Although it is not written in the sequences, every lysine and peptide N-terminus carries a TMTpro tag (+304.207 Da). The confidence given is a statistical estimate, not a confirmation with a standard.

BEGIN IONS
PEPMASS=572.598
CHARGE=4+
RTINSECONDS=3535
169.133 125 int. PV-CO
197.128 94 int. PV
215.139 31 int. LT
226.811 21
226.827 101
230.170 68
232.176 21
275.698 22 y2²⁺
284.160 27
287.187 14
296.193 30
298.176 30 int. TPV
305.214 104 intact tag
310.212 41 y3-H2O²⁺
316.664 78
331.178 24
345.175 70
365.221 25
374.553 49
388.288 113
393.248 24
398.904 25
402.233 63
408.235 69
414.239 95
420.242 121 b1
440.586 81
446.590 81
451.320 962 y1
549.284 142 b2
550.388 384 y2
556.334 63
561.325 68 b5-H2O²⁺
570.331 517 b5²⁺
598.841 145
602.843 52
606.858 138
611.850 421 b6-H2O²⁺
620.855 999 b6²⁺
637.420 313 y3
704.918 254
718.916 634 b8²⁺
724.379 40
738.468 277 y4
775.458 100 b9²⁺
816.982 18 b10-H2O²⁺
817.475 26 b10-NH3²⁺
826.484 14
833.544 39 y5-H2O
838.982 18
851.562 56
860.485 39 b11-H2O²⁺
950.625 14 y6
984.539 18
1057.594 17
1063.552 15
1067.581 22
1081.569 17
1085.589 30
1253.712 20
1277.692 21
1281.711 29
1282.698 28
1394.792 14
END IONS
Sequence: DETGKTPVLTSVK
Confidence: high, 99%
Molecular formula: C83[13C]21H178N18[15N]6O31
Intensity explained: 73%
Bond coverage: 10 of 12
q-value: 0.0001
Measured neutral mass: 2286.363 Da
Order not fixed by the main ion series: T3-K5

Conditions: Cleaved with trypsin. Note that the instrument was Orbitrap Fusion Lumos.